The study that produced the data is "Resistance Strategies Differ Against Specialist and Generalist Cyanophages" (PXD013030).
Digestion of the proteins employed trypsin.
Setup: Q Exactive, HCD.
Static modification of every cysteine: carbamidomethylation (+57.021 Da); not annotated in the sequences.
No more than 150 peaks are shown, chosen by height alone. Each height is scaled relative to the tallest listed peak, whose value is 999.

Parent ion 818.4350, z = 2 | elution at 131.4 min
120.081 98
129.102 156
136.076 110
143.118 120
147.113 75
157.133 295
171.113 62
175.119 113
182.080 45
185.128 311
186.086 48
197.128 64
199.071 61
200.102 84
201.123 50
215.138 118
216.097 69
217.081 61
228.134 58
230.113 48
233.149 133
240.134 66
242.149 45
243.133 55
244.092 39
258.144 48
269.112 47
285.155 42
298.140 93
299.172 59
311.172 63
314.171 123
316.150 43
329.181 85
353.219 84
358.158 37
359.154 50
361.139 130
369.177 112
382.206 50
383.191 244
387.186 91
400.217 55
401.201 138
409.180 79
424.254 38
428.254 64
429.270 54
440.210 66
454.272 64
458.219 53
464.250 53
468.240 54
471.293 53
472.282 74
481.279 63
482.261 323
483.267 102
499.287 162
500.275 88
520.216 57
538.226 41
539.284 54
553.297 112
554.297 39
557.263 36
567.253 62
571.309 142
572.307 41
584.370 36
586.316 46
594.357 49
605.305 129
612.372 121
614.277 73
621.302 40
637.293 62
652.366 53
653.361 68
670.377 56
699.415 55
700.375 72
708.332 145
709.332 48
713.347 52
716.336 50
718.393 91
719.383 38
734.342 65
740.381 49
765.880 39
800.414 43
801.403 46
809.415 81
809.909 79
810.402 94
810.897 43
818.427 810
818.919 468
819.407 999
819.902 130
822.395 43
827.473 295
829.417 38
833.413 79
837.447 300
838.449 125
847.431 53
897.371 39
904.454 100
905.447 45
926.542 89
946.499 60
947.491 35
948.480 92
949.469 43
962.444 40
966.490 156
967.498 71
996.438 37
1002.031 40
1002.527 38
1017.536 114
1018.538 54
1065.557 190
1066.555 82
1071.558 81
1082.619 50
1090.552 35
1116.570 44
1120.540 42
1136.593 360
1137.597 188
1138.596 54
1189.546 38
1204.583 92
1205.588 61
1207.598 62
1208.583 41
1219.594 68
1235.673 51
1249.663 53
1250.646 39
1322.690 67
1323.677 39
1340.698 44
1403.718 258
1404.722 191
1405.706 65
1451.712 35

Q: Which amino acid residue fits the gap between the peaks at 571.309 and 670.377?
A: The step is 99.068; valine (V) has residue mass 99.068 and matches it.

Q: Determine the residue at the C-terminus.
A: Threonine (T).

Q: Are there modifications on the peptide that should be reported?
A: No, none to report.

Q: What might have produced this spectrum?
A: AIESVAVEPSHSPVIT, very high, 99%

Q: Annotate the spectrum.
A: 233.149: y2 +IT, 429.270: y4 +PV, 653.361: y6 +HS, 837.447: y8 +PS, 966.490: y9 +E, 1065.557: y10 +V, 1136.593: y11 +A, 1235.673: y12 +V, 1322.690: y13 +S, 185.128: b2 +AI, 314.171: b3 +E, 401.201: b4 +S, 500.275: b5 +V, 571.309: b6 +A, 670.377: b7 +V, 1207.598: b12, 1403.718: b14 +PV, 215.138: y2-H2O, 948.480: y9-H2O, 383.191: b4-H2O, 482.261: b5-H2O, 553.297: b6-H2O, 652.366: b7-H2O, 157.133: a2, 143.118: VA-CO internal, 171.113: VA internal, 197.128: PV internal, 199.071: ES-H2O internal, 217.081: ES internal, 240.134: SVA-H2O internal, 243.133: IE internal, 258.144: SVA internal, 298.140: ESV-H2O internal, 316.150: ESV internal, 387.186: ESVA internal, 409.180: PSHS internal, 605.305: PSHSPV internal, 483.267: b5-H2O M+1, 554.297: b6-H2O M+1, 572.307: b6 M+1, 838.449: y8 M+1, 967.498: y9 M+1, 1066.555: y10 M+1, 1137.597: y11 M+1, 1138.596: y11 M+2, 1404.722: b14 M+1

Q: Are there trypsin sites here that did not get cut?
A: No missed cleavages.

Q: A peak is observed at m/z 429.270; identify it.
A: m/z 429.270 represents y4, namely the last 4 residues (PVIT), charge 1+.

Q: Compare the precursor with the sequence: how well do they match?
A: The error is +2.4 ppm relative to the theoretical m/z of 818.4331.